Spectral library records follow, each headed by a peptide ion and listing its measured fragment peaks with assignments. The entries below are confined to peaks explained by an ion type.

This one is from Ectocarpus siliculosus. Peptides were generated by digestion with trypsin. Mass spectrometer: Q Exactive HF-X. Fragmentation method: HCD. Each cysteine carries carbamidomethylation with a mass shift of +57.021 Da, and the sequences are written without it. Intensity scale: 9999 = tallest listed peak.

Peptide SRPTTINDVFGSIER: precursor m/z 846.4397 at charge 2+
1. (120.081,790) <imm F>
2. (158.093,560) <y1-NH3>
3. (171.113,728) <int(PT-CO)>
4. (175.119,8308) <y1>
5. (199.108,563) <int(PT)>
6. (227.114,9999) <b2-NH3>
7. (244.141,8080) <b2>
8. (287.134,1200) <y2-NH3>
9. (544.270,645) <y5-NH3>
10. (561.299,1008) <y5>
11. (691.343,546) <y6-NH3>
12. (708.368,1109) <y6>
13. (724.872,2443) <y13 2+>
14. (807.435,8523) <y7>
15. (837.434,4178) <p-H2O 2+>
16. (837.931,5373) <p-NH3 2+>
17. (885.442,8397) <b8>
18. (922.470,665) <y8>
19. (984.508,970) <b9>
20. (1036.509,1618) <y9>
21. (1131.574,750) <b10>
22. (1149.586,936) <y10>
23. (1188.593,551) <b11>
24. (1250.642,865) <y11>
25. (1275.626,781) <b12>
26. (1388.720,576) <b13>
27. (1448.738,7041) <y13>
28. (1489.764,504) <a14>
29. (1517.763,2279) <b14>
Confidence in the match: 99%

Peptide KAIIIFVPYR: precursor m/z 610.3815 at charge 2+
1. (86.097,9999) <imm L/I>
2. (120.081,2851) <imm F>
3. (136.076,2712) <imm Y>
4. (175.122,1608) <y1>
5. (200.140,1787) <b2>
6. (313.224,2315) <b3>
7. (681.372,2624) <y5>
8. (794.457,3198) <y6>
9. (907.541,2544) <y7>
10. (1020.625,1444) <y8>
11. (1091.664,1359) <y9>
Confidence in the match: 99%

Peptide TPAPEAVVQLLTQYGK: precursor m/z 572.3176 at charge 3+
1. (129.102,1132) <y1-H2O>
2. (147.113,831) <y1>
3. (199.108,809) <b2>
4. (204.134,2190) <y2>
5. (212.103,953) <int(TQ-H2O)>
6. (228.134,2269) <int(VQ)>
7. (230.114,2025) <int(TQ)>
8. (298.140,2588) <int(APE)>
9. (367.198,5112) <b4>
10. (395.193,980) <int(PAPE)>
11. (397.209,2192) <int(PEAV)>
12. (466.229,1305) <int(PAPEA)>
13. (466.763,1214) <y8-H2O 2+>
14. (478.229,1443) <b5-H2O>
15. (495.255,1684) <y4>
16. (549.262,934) <b6-H2O>
17. (565.298,1570) <int(PAPEAV)>
18. (567.276,4672) <b6>
19. (596.304,7944) <y5>
20. (638.349,1371) <a7>
21. (648.335,2198) <b7-H2O>
22. (666.346,9999) <b7>
23. (709.387,6547) <y6>
24. (765.414,3130) <b8>
25. (822.471,5014) <y7>
26. (893.472,2842) <b9>
27. (933.508,2033) <y8-NH3>
28. (950.529,1350) <y8>
Confidence in the match: 99%